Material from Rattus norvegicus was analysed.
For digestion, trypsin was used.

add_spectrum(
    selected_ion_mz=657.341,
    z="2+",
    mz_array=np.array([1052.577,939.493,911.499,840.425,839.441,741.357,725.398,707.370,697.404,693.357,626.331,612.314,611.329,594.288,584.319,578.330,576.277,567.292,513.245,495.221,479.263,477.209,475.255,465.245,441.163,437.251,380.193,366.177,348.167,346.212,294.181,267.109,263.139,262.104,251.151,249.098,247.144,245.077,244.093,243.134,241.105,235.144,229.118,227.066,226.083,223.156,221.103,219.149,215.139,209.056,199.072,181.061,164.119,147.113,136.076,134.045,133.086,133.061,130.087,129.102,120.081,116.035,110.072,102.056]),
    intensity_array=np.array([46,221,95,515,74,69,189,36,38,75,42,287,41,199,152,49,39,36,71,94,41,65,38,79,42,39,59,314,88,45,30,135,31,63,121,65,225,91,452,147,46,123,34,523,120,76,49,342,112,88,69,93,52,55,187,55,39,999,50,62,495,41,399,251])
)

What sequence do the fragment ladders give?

A neutral mass of 1312.667 Da follows from the precursor at m/z 657.341 with charge 2+.

b series, read from the N-terminus, starting from a proton (1.007):
b2 247.144: +246.137 = tentatively F + V, order unknown
b3 346.212: +99.068 = V
b4 475.255: +129.043 = E
b5 612.314: +137.059 = H
b6 725.398: +113.084 = L/I
b7 840.425: +115.027 = D
b8 939.493: +99.068 = V
b9 1052.577: +113.084 = L/I
Step from the final b ion to the whole peptide (MH+ - H2O): 243.09 = tentatively D + Q, or E + N, or G + W, order unknown

These steps get as far as <246.137>VEHLDVL<243.09>, leaving the gaps open. Leu and Ile weigh the same, so both are written L.

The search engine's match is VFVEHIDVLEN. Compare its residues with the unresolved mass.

- VF: calculated 246.137, observed 246.137
- EN: calculated 243.086, observed 243.09
Its calculated mass is 1312.666 Da, and the precursor gives 1312.667.

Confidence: very high
Peak assignments:
- 102.056: imm(E)
- 110.072: imm(H)
- 116.035: y1-NH3
- 120.081: imm(F)
- 133.061: y1
- 215.139: int. LE-CO
- 219.149: a2
- 223.156: int. HI-CO
- 229.118: int. VE
- 243.134: int. LE
- 244.093: y2-H2O
- 245.077: y2-NH3
- 247.144: b2
- 249.098: int. EH-H2O
- 251.151: int. HI
- 262.104: y2
- 267.109: int. EH
- 346.212: b3
- 348.167: int. VEH-H2O
- 366.177: int. VEH
- 380.193: int. EHI
- 465.245: int. HIDV
- 475.255: b4
- 479.263: int. VEHI
- 495.221: int. EHID
- 513.245: int. FVEH
- 584.319: a5
- 612.314: b5
- 697.404: a6
- 725.398: b6
- 840.425: b7
- 911.499: a8
- 939.493: b8
- 1052.577: b9